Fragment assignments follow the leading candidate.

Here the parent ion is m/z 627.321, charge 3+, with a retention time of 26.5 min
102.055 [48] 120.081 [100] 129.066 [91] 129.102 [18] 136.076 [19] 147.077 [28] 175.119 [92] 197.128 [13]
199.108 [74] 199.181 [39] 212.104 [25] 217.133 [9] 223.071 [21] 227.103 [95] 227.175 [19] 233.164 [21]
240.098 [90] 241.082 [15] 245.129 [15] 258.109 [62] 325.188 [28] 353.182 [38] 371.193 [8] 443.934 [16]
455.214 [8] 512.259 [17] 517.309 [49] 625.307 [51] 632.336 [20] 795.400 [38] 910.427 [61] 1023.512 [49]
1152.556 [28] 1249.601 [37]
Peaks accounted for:
y1 175.119
y4 517.309
y5 632.336
y6 795.400
y7 910.427
y8 1023.512
y8 2+ 512.259
y9 1152.556
y10 1249.601
y10 2+ 625.307
b2 258.109
b3 371.193
b2-H2O 240.098
b2-NH3 241.082
b3-H2O 353.182
a1 102.055
int(PE-CO) 199.108
int(II-CO) 199.181
int(FP-CO) 217.133
int(PE) 227.103
int(II) 227.175
int(FP) 245.129
int(PEID) 455.214
immonium F 120.081
immonium Y 136.076
Suggested sequence: EQIIFPEIDYDKVDR (firm)
Modifications: none
Theoretical neutral mass: 1878.9363 Da
Matched intensity: 81%
Backbone bonds with an ion: 10 of 14
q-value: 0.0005
Order not fixed by the main ion series: E1-Q2, I4-F5, K12-D14

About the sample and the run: Protein digestion was performed with trypsin. The mass spectrometer was Q Exactive.